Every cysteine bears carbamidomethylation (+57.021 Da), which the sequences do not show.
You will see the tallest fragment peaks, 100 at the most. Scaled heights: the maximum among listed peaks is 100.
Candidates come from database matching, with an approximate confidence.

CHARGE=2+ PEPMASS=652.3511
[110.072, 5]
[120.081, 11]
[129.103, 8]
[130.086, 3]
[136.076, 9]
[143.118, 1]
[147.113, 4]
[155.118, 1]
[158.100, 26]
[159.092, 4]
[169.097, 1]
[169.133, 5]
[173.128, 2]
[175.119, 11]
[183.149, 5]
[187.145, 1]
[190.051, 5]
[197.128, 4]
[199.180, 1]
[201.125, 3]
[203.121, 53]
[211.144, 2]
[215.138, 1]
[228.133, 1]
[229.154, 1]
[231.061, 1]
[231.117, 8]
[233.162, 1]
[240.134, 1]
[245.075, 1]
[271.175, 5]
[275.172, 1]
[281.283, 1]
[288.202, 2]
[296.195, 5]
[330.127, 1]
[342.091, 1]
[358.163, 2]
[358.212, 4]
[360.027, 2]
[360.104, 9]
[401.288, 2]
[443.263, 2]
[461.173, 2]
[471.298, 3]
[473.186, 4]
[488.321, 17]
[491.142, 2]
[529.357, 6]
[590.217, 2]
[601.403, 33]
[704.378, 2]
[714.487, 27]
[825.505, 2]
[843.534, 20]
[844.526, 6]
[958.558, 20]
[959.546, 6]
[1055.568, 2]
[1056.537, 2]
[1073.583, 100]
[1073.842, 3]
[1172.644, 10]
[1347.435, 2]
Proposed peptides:
- MVDDEILSILR, 99%
Modified residues: none; Molecular formula: C56H98N14O19S; Monoisotopic mass: 1302.6853 Da; Error: +1.8 ppm; Share of listed intensity explained: 69%; Bonds covered: 10 of 10; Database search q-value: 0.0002; Taxon: Apis mellifera
Peak labels: 173.128 is LS-28 internal, 175.119 is y_1, 201.125 is LS internal, 203.121 is a_2, 231.061 is DD internal, 231.117 is b_2, 245.075 is DE internal, 271.175 is y_2-17, 288.202 is y_2, 342.091 is DDE-18 internal, 358.163 is DEI internal, 360.104 is DDE internal, 401.288 is y_3, 461.173 is b_4, 471.298 is y_4-17, 473.186 is DDEI internal, 488.321 is y_4, 590.217 is b_5, 601.403 is y_5, 714.487 is y_6, 843.534 is y_7, 958.558 is y_8, 1055.568 is y_9-18, 1073.583 is y_9, 1172.644 is y_10

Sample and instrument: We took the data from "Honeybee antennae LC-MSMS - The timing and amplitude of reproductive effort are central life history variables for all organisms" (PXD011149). The sample is from Apis mellifera. Enzymatic digestion was performed using trypsin. Data acquired on Q Exactive.